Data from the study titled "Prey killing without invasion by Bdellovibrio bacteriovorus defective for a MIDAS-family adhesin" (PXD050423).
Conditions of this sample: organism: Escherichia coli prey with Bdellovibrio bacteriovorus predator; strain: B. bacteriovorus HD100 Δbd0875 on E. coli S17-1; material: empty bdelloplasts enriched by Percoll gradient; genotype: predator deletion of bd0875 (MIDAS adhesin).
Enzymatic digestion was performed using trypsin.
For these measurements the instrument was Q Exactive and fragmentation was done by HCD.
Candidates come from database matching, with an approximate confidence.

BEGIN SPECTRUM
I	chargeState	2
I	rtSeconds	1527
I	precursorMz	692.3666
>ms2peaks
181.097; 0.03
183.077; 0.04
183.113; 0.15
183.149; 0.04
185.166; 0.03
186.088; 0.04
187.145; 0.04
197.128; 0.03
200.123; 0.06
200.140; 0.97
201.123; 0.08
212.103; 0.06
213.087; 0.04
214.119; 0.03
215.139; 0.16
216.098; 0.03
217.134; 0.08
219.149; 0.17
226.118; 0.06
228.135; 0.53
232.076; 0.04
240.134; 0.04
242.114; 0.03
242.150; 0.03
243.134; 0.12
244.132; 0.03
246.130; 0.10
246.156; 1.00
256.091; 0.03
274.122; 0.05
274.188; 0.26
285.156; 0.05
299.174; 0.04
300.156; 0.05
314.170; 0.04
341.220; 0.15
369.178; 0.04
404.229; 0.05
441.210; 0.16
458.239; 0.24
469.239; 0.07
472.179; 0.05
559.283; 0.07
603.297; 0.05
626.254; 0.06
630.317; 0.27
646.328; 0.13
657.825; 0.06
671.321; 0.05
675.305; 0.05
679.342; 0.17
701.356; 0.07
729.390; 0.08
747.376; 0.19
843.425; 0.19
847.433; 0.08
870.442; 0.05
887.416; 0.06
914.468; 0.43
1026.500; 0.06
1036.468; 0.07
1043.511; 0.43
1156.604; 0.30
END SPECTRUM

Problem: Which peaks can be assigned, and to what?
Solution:
- 246.156: y2 +AR
- 458.239: y4 +PD
- 559.283: y5 +T
- 630.317: y6 +A
- 729.390: y7 +V
- 843.425: y8 +N
- 914.468: y9 +A
- 1043.511: y10 +E
- 1156.604: y11 +I
- 228.135: b2 +NI
- 341.220: b3 +I
- 441.210: y4-NH3
- 1026.500: y10-NH3
- 200.140: a2
- 186.088: internal AN
- 213.087: internal PD
- 214.119: internal NV
- 215.139: internal IE-CO
- 243.134: internal IE
- 285.156: internal ANV
- 314.170: internal IEA

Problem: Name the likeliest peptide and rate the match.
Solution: NIIEANVATPDAR 0.99

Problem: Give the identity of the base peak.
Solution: What appears at m/z 246.156 is y2, namely the last 2 residues (AR), charge 1+.

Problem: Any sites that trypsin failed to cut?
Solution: There are none.

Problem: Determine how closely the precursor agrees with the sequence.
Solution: Calculated m/z 692.3650 implies an error of +2.4 ppm.

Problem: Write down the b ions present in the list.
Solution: b2 and b3.